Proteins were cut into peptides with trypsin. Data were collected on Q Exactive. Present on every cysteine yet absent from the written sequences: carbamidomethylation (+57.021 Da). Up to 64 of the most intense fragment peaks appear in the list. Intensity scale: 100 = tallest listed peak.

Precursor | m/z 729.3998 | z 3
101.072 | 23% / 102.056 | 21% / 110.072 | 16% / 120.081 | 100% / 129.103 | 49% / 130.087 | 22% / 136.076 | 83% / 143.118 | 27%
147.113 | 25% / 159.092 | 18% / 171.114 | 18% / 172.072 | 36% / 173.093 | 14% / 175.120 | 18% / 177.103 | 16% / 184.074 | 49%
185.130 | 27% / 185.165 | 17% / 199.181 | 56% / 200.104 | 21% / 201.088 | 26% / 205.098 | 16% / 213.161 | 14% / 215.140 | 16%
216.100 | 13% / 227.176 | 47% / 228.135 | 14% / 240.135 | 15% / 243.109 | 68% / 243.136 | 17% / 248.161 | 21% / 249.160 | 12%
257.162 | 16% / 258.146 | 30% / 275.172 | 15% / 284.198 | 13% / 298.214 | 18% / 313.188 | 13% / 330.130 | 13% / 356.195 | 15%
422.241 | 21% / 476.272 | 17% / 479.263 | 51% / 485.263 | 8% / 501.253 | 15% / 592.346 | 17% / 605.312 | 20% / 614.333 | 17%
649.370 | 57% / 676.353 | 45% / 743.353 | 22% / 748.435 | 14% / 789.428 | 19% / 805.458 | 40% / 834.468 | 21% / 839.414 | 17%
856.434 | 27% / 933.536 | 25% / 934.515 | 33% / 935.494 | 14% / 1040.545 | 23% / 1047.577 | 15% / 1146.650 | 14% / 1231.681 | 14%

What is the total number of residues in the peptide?
The peptide has 22 residues.

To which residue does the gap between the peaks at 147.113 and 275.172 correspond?
The spacing of 128.059 matches glutamine (Q), whose residue mass is 128.059.

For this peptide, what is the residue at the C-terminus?
Lysine, i.e. K.

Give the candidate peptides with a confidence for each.
NGAIGCAVLLAVIEGVGIGFQK (90%)

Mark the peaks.
101.072 immonium Q
102.056 immonium E
120.081 immonium F
129.103 y1-18
130.087 y1-17
143.118 internal IG-28
147.113 y1
171.114 internal IG
172.072 b2
177.103 internal GF-28
185.130 internal AI
185.165 internal VL-28
199.181 internal LL-28
205.098 internal GF
213.161 internal VL
215.140 internal IE-28
227.176 internal LL
228.135 internal GIG
240.135 y4^2+
243.109 b3
243.136 internal IE
257.162 y2-18
258.146 y2-17
275.172 y2
284.198 internal AVL
298.214 internal LLA
356.195 b4
422.241 y3
479.263 y4
592.346 y5
649.370 y6
743.353 b8
748.435 y7
805.458 y8
839.414 b9-17
856.434 b9
1047.577 y10
1146.650 y11